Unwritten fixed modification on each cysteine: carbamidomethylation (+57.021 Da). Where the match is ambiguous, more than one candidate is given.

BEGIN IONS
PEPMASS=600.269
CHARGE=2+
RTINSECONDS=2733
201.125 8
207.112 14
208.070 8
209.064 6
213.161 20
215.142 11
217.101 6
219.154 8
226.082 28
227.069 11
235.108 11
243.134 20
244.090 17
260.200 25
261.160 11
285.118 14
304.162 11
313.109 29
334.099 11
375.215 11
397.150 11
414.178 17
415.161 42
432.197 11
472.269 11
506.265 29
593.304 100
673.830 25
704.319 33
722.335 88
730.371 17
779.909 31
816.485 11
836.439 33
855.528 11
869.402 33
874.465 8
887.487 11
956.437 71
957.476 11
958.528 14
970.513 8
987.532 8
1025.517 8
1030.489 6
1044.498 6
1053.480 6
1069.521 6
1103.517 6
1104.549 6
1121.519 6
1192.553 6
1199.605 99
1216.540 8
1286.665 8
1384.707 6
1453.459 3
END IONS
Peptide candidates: {"ENSFESMDLK": "99%"}
Monoisotopic mass: 1198.5176 Da
Share of listed intensity explained: 45%
Cleavages seen: 6 of 9
From protein: Amine oxidase (aoc1, A0A8C7QUT4)
Precursor neutral mass: 1198.523 Da
Order not fixed by the main ion series: E1-N2, M7-D8, L9-K10
What each peak is:
m/z 260.200: y2+
m/z 506.265: y4+
m/z 593.304: y5+
m/z 722.335: y6+
m/z 869.402: y7+
m/z 956.437: y8+
m/z 244.090: b2+
m/z 704.319: y6-H2O+
m/z 226.082: b2-H2O+
m/z 227.069: b2-NH3+
m/z 313.109: b3-H2O+
m/z 207.112: SF-CO internal
m/z 235.108: SF internal

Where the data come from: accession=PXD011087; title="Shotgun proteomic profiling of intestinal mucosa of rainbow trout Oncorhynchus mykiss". Organism(s): Oncorhynchus mykiss. Conditions of this sample: material: posterior intestinal mucosa; treatment: Yersinia ruckeri biotype 2 (A7959-11) bath exposure; time: 3 days post exposure; extract: FASP tryptic digest. The digest was prepared with trypsin. These spectra were measured on TripleTOF 5600.